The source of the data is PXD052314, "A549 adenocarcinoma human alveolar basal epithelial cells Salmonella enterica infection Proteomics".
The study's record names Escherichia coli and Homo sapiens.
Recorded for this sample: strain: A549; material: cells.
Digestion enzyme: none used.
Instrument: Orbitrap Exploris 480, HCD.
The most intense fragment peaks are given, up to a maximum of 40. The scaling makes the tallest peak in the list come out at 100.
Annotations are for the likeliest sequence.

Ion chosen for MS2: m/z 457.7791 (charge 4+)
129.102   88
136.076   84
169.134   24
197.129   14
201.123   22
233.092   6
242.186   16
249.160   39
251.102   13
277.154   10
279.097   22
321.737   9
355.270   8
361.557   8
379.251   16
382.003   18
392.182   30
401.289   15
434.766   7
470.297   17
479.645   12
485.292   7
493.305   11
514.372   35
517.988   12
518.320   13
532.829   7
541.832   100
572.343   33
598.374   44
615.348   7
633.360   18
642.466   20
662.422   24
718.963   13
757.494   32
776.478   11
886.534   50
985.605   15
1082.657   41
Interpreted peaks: 136.076 [imm(Y)] | 169.134 [PV-CO internal] | 197.129 [PV internal] | 242.186 [LK internal] | 249.160 [a(2)+] | 251.102 [YD-CO internal] | 277.154 [b(2)+] | 279.097 [YD internal] | 321.737 [y(5)++] | 355.270 [LKL internal] | 361.557 [y(9)+++] | 379.251 [y(6)++] | 392.182 [b(3)+] | 401.289 [y(3)+] | 434.766 [y(7)-H2O++] | 470.297 [DLKL internal] | 479.645 [y(12)+++] | 493.305 [y(8)++] | 514.372 [y(4)+] | 517.988 [y(13)+++] | 518.320 [y(13)+++ M+1] | 532.829 [y(9)-H2O++] | 541.832 [y(9)++] | 572.343 [y(14)+++] | 598.374 [y(10)++] | 615.348 [b(5)-H2O+] | 633.360 [b(5)+] | 642.466 [y(5)+] | 662.422 [y(11)++] | 718.963 [y(12)++] | 757.494 [y(6)+] | 776.478 [y(13)++] | 886.534 [y(7)+] | 985.605 [y(8)+] | 1082.657 [y(9)+]
Peptide call: LYDLKLPVEDKIRII
Posterior probability: 0.99
Elemental formula: C86H146N20O23
Intensity explained: 85%
Cleavages seen: 12 of 14
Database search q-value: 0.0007
Protein match: C-1-tetrahydrofolate synthase, cytoplasmic (MTHFD1, P11586)
Location: 815-829